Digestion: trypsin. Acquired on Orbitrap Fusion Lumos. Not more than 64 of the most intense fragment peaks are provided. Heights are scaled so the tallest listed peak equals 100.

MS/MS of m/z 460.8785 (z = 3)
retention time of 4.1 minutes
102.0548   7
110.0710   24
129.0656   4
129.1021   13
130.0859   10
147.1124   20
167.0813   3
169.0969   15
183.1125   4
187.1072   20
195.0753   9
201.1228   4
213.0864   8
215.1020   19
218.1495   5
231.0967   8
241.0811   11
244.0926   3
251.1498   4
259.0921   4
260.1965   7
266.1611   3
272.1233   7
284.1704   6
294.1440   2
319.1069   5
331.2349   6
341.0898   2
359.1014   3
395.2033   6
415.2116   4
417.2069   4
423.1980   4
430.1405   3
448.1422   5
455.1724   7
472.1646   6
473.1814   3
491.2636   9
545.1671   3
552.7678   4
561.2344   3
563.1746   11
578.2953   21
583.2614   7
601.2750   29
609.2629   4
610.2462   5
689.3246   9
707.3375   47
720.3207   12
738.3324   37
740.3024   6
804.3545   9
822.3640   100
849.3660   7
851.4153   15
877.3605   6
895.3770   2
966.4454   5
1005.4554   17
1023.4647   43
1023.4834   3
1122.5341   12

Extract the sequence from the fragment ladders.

Neutral mass 1379.614 Da (precursor m/z 460.8785, 3+).

y ladder (C-terminus first), start = water + proton (19.018):
y1 147.1124: +128.0946 = K
y2 284.1704: +137.0580 = H
y3 415.2116: +131.0412 = M
y? 601.2750: +186.0634 = tentatively W, or A + D, or E + G, order unknown
y? 738.3324: +137.0574 = H
y? 851.4153: +113.0829 = L/I
y? 966.4454: +115.0301 = D
y? 1023.4647: +57.0193 = G
y? 1122.5341: +99.0694 = V
From the last y ion to the intact peptide (MH+): 258.09 = perhaps E + E

From these steps alone: [258.09]VGDLH[186.0634]MHK. Read L as L or I.

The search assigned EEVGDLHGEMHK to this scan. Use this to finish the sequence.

- EE: calculated 258.085, observed 258.09
- GE: calculated 186.064, observed 186.0634
The whole peptide comes to 1379.614 Da, against 1379.614 measured.

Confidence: very strong, 99%
What each peak is:
102.0548: a1
110.0710: immonium H
129.1021: y1-H2O
130.0859: y1-NH3
147.1124: y1
231.0967: a2
241.0811: b2-H2O
259.0921: b2
266.1611: y2-H2O
272.1233: internal VGD
284.1704: y2
415.2116: y3
417.2069: y7-H2O^2+
423.1980: internal GDLH
455.1724: internal HGEM
552.7678: y10-H2O^2+
583.2614: y5-H2O
601.2750: y5
720.3207: y6-H2O
738.3324: y6
851.4153: y7
966.4454: y8
1005.4554: y9-H2O
1023.4647: y9
1122.5341: y10